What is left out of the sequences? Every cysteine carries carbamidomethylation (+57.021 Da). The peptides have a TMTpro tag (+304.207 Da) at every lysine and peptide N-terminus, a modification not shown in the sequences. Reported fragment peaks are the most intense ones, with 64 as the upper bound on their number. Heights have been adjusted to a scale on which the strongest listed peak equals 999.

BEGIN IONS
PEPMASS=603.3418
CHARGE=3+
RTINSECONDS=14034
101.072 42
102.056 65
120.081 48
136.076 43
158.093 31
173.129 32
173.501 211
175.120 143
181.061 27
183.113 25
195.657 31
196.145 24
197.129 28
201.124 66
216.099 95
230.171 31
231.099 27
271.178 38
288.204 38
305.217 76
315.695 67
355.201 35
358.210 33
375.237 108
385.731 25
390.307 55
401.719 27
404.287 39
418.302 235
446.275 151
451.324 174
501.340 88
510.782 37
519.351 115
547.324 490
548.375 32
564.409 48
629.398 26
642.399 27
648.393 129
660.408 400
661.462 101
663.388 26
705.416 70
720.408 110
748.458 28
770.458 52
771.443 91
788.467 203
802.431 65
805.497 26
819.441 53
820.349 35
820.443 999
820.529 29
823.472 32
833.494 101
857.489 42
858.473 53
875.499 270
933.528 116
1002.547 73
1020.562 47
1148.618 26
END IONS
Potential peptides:
1) ITEGDLSQLTASIR | secure
Modified residues: only the fixed ones; Monoisotopic mass: 1807.0012 Da; Mass error: +1.3 ppm; Intensity explained: 76%; Protein: Filamin-C (Flnc, Q8VHX6); Location: 1970-1983; Measured neutral mass: 1807.004 Da
Matched peaks:
| m/z | ion |
|---|---|
| 820.443 | b5 |
| 547.324 | y5 |
| 660.408 | y6 |
| 875.499 | y8 |
| 418.302 | b1 |
| 788.467 | y7 |
| 446.275 | y4 |
| 175.120 | y1 |
| 648.393 | b3 |
| 933.528 | b6 |
| 519.351 | b2 |
| 375.237 | y3 |
| 216.099 | int SQ |
| 771.443 | y7-NH3 |
| 501.340 | b2-H2O |
| 305.217 | whole tag |
| 1002.547 | b7-H2O |
| 705.416 | b4 |
| 201.124 | int LS |
| 802.431 | b5-H2O |
| 102.056 | imm E |
| 390.307 | a1 |
| 858.473 | y8-NH3 |
| 770.458 | y7-H2O |
| 1020.562 | b7 |
| 101.072 | imm Q |
| 857.489 | y8-H2O |
| 288.204 | y2 |
| 271.178 | y2-NH3 |
| 358.210 | y3-NH3 |
| 173.129 | int LS-CO |
| 158.093 | y1-NH3 |
| 642.399 | y6-H2O |
| 231.099 | int TE |
| 1148.618 | b8 |
| 183.113 | int LS-H2O |
| 385.731 | y7-H2O^2 |

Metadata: The sample was taken from Mus musculus. The sample was digested using trypsin. Which instrument and fragmentation? Orbitrap Fusion and HCD.